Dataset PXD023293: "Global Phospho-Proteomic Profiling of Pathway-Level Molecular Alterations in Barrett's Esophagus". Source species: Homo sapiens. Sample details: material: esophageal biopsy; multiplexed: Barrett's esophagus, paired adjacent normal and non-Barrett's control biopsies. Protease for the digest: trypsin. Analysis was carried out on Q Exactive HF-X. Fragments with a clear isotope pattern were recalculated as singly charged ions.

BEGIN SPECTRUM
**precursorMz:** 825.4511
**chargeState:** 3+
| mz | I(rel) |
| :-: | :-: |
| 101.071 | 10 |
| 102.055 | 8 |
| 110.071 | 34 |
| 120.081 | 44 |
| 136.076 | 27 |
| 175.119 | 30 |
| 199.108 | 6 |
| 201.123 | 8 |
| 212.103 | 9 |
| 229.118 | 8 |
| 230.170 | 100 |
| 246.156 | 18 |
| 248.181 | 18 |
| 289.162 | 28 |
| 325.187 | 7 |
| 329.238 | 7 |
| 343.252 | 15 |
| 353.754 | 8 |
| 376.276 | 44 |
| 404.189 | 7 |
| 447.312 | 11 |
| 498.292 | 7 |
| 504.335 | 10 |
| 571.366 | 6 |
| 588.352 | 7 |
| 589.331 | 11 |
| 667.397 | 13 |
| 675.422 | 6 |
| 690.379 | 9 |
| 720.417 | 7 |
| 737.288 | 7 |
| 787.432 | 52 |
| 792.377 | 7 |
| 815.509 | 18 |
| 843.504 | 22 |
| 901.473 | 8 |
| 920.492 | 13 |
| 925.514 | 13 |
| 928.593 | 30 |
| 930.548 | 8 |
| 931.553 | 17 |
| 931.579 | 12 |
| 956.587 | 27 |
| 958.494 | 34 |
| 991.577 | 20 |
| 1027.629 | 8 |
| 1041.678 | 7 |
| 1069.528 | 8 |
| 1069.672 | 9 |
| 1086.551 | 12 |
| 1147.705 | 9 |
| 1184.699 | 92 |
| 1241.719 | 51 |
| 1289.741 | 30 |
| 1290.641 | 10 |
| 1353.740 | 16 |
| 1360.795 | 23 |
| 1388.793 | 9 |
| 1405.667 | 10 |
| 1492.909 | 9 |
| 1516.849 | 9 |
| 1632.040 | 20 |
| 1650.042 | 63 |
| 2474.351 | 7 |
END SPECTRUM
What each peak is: 175.119 [y_1]; 246.156 [y_2]; 589.331 [y_5]; 690.379 [y_6]; 787.432 [y_7]; 901.473 [y_8]; 958.494 [y_9]; 1086.551 [y_10]; 1290.641 [y_12]; 1405.667 [y_13]; 843.504 [b_6]; 956.587 [b_7]; 1069.672 [b_8]; 1184.699 [b_9]; 1241.719 [b_10]; 1388.793 [b_11]; 1516.849 [b_12]; 1069.528 [y_10-17]; 815.509 [a_6]; 928.593 [a_7]; 1041.678 [a_8]; 1360.795 [a_11]; 101.071 [imm Q]; 102.055 [imm E]; 120.081 [imm F]; 230.170 [whole tag]
Candidates:
1. (tmt)-RPVGGFLLDGFQGNPTTLEAR (99%)
Mods: a TMT 6/10/11-plex tag on the N-terminus
Formula: C108[13C]4H177N30[15N]O32
Calculated monoisotopic mass: 2473.3280 Da
Precursor mass error: +1.4 ppm
Intensity explained: 55%
Source protein: Queuine tRNA-ribosyltransferase accessory subunit 2 (QTRT2, Q9H974)
Precursor neutral mass: 2473.331 Da
Order not fixed by the main ion series: R1-F6, T17-E19